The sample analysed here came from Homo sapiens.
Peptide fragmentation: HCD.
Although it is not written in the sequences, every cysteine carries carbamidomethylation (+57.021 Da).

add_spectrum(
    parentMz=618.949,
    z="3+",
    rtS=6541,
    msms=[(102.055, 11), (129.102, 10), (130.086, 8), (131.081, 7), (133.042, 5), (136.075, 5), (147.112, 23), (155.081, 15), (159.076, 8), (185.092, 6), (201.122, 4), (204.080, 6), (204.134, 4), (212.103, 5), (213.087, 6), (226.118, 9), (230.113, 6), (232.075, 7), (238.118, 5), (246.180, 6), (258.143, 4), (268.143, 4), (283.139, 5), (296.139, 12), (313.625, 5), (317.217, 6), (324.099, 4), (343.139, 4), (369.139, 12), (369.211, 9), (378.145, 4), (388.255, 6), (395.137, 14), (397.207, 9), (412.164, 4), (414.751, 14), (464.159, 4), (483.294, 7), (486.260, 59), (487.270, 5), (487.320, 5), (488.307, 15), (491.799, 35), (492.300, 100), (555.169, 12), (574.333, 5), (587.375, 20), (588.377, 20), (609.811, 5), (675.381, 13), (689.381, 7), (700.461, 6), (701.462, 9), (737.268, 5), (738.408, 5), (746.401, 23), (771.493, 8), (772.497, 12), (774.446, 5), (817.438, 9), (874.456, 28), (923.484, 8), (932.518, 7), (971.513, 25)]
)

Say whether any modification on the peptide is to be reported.
None to report.

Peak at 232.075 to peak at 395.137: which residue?
The distance between the peaks is 163.062, which fits the residue mass of tyrosine (Y), 163.063.

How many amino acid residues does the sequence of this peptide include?
It has 18 residues.

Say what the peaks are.
y1 at 147.112; y3 at 317.217; y4 at 388.255; y5 at 487.320; y7 at 689.381; y8 at 746.401; y9 at 817.438; y10 at 874.456; y11 at 971.513; y11^2 at 486.260; b2 at 232.075; b3 at 395.137; b4 at 555.169; y1-H2O at 129.102; y1-NH3 at 130.086; b6-H2O at 737.268; a1 at 133.042; a2 at 204.080; internal PGA at 226.118; internal PGAG at 283.139; Imm-E at 102.055; Imm-Y at 136.075

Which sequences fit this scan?
CAYCVTEPGAGSDVAGIK
Confidence: 0.99

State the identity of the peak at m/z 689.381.
The ion at m/z 689.381 is y7, corresponding to the last 7 residues (SDVAGIK), charge 1+.

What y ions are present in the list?
y1, y3, y4, y5, y7, y8, y9, y10 and y11.